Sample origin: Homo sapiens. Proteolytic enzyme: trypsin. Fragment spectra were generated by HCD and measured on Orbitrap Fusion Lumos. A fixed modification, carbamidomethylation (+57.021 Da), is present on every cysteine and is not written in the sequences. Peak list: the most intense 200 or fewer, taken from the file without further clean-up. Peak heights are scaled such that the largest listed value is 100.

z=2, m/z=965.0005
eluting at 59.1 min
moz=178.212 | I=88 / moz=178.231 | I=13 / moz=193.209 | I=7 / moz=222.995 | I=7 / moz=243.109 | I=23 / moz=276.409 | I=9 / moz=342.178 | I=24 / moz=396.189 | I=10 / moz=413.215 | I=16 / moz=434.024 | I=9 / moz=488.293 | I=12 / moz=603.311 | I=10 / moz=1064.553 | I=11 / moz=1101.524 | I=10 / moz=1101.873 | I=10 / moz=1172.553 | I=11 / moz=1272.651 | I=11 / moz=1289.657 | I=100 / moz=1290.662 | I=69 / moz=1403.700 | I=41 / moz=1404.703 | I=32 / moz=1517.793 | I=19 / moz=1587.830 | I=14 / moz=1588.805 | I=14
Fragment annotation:
488.293: y3+ +AK[+114.0429]R
603.311: y4+ +D
1064.553: y8+
1289.657: y10+ +PQ
1403.700: y11+ +N
1587.830: y13+ +AL
243.109: b2+ +NQ
342.178: b3+ +V
413.215: b4+ +A
1272.651: y10-NH3+
396.189: b4-NH3+
1290.662: y10+ 13C
1404.703: y11+ 13C
Peptide: NQVALNPQNTVFDAK[+114.0429]R
Estimated probability: 0.99
Also possible: none
Theoretical neutral mass: 1927.9864 Da | Precursor mass error: +0.0 ppm | Explained intensity: 65% | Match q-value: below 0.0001